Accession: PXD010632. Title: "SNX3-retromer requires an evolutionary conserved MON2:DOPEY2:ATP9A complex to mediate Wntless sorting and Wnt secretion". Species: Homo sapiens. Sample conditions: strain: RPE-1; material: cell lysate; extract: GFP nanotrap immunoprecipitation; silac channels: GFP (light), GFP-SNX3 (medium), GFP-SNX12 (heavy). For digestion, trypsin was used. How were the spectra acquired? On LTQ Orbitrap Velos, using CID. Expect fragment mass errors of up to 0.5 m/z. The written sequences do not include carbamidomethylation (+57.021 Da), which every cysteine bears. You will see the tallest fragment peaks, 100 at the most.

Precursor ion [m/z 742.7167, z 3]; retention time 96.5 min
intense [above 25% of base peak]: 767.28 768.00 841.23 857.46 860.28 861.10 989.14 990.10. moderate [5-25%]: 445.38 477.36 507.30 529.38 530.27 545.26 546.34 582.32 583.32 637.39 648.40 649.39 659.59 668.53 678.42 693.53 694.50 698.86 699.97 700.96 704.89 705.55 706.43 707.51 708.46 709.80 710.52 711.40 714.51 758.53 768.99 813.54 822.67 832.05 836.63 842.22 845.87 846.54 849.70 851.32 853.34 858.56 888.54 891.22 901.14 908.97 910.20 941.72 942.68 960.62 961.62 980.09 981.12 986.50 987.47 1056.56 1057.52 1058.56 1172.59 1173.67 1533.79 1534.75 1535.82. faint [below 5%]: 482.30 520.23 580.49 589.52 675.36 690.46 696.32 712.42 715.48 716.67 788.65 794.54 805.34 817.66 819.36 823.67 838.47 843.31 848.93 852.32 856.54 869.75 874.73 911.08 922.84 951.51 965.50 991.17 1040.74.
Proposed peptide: LK(+8)GTVGEPTYDAEFQHFLR(+10) (confident, 99%)
Molecular formula: C89[13C]12H150N20[15N]6O30
Calculated mass: 2225.1236 Da
Error: +2.1 ppm
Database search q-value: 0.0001
Source protein: Cytoplasmic dynein 1 heavy chain 1 (DYNC1H1, Q14204)
Position in protein: 3892-3910
Organism: Homo sapiens
Residues the ladder does not order: L1-K2, P8-T9, F14-Q15, F17-R19
Annotated peaks: 445.38 y3 | 507.30 b5 | 529.38 y8++ | 546.34 b6-H2O | 582.32 y4 | 583.32 y4 13C | 668.53 y10++ | 675.36 b7-H2O | 693.53 b7 | 694.50 b7 13C | 709.80 y11-H2O++ | 710.52 y5 or y11-NH3++ | 767.28 y12++ | 832.05 y13++ | 857.46 y6 | 858.56 y6 13C | 860.28 y14++ | 910.20 y15++ | 960.62 y16++ | 980.09 y17-H2O++ | 986.50 y7 | 987.47 y7 13C | 989.14 y17++ | 1057.52 y8 | 1058.56 y8 13C | 1172.59 y9 | 1173.67 y9 13C | 1533.79 y12 | 1534.75 y12 13C